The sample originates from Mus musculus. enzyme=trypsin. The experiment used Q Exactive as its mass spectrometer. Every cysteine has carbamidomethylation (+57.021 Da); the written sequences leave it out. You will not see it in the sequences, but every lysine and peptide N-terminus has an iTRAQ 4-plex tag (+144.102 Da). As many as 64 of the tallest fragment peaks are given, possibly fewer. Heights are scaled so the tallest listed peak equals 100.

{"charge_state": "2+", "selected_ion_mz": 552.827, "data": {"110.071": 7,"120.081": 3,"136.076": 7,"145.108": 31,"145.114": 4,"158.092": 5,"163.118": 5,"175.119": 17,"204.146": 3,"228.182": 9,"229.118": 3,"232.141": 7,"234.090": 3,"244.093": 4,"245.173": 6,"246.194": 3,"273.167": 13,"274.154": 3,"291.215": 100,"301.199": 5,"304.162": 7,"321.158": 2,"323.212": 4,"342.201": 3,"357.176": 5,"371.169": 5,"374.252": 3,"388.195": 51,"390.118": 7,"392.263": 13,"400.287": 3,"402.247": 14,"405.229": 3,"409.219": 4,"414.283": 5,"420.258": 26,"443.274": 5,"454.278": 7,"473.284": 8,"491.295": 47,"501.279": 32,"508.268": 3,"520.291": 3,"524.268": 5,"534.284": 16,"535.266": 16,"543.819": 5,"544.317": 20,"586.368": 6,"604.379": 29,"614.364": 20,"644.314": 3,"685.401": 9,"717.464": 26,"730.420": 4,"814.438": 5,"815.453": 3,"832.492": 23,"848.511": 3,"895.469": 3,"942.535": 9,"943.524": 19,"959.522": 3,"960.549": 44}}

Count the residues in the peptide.
It has 7 residues.

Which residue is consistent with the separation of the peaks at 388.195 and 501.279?
The residue matching the gap of 113.084 is leucine or isoleucine (L/I), residue mass 113.084.

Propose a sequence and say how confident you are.
QDLLAEK [98%]

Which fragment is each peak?
m/z 145.108: tag ion
m/z 229.118: int. DL
m/z 245.173: a1
m/z 273.167: b1
m/z 291.215: y1
m/z 342.201: int. DLL
m/z 371.169: b2-NH3
m/z 388.195: b2
m/z 402.247: y2-H2O
m/z 420.258: y2
m/z 473.284: a3
m/z 491.295: y3
m/z 501.279: b3
m/z 543.819: precursor-H2O^2+
m/z 544.317: precursor-NH3^2+
m/z 586.368: y4-H2O
m/z 604.379: y4
m/z 614.364: b4
m/z 685.401: b5
m/z 717.464: y5
m/z 814.438: b6
m/z 832.492: y6

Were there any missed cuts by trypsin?
None.

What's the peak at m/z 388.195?
The peak at m/z 388.195 belongs to b2, i.e. the first 2 residues (QD), charge 1+.

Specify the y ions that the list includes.
y1, y2, y3, y4, y5 and y6.